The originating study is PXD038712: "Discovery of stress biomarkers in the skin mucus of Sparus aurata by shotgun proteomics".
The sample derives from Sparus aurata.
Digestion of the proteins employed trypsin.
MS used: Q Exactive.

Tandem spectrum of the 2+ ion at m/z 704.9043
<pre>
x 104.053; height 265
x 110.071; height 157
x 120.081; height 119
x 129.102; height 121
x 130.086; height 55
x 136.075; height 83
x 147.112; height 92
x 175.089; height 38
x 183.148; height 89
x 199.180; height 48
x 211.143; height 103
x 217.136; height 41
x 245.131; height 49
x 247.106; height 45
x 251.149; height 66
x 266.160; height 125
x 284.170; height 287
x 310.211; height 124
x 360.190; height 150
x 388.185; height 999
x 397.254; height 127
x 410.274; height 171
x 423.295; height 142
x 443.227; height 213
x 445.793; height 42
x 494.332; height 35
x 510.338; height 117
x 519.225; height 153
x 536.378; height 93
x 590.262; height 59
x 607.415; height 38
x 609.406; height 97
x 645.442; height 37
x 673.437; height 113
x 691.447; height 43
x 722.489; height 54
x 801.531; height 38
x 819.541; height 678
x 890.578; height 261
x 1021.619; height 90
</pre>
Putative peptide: [Gln->pyro-Glu]-QYLMAPLVLLHK (confident)
Modifications: cyclisation to pyroglutamate on the N-terminus
Chemical formula: C68H109N15O15S
Calculated mass: 1407.7948 Da
Error: -0.6 ppm
Cleavages seen: 9 of 11
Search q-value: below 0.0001
Labelled peaks: 104.053 imm M, 110.071 imm H, 129.102 y1-H2O, 130.086 y1-NH3, 136.075 imm Y, 147.112 y1, 183.148 int. PL-CO, 211.143 int. PL, 217.136 int. LM-CO, 245.131 int. LM, 247.106 a2, 251.149 int. LH, 266.160 y2-H2O, 284.170 y2, 310.211 int. PLV, 360.190 a3, 388.185 b3, 397.254 y3, 410.274 y7++, 423.295 int. PLVL, 445.793 y8++, 510.338 y4, 519.225 b4, 536.378 int. PLVLL, 590.262 b5, 609.406 y5, 673.437 int. PLVLLH, 722.489 y6, 819.541 y7, 890.578 y8, 1021.619 y9